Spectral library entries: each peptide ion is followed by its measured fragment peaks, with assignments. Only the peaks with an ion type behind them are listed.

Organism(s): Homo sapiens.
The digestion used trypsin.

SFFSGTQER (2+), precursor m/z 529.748
```text
158.092;7 "y1-NH3+"
175.119;62 "y1+"
207.113;99 "a2+"
235.108;29 "b2+"
590.289;34 "y5+"
677.322;83 "y6+"
806.375;12 "y7-H2O+"
824.389;100 "y7+"
```
Conf.: very strong, 98%

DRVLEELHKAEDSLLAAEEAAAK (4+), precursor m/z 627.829
```text
147.113;11 "y1+"
360.226;5 "y4+"
419.226;7 "b7-H2O++"
489.265;4 "y5+"
618.315;14 "y6+"
660.852;7 "b11++"
689.348;25 "y7+"
742.380;11 "b6+"
760.383;39 "y8+"
761.880;8 "b13++"
809.416;7 "b14-H2O++"
855.453;14 "b7+"
873.457;100 "y9+"
992.506;14 "b8+"
1607.831;6 "a14+"
1635.833;23 "b14+"
```
Conf.: very strong, 99%

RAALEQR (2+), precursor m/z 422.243
```text
157.109;4 "y1-H2O+"
158.093;4 "y1-NH3+"
175.119;28 "y1+"
286.149;2 "y2-NH3+"
303.177;9 "y2+"
412.268;3 "b4+"
513.317;3 "a5+"
524.282;3 "b5-NH3+"
541.309;10 "b5+"
616.342;3 "y5+"
669.381;3 "b6+"
670.364;3 "y6-NH3+"
687.388;5 "y6+"
843.476;100 "parent+"
```
Conf.: very strong, 98%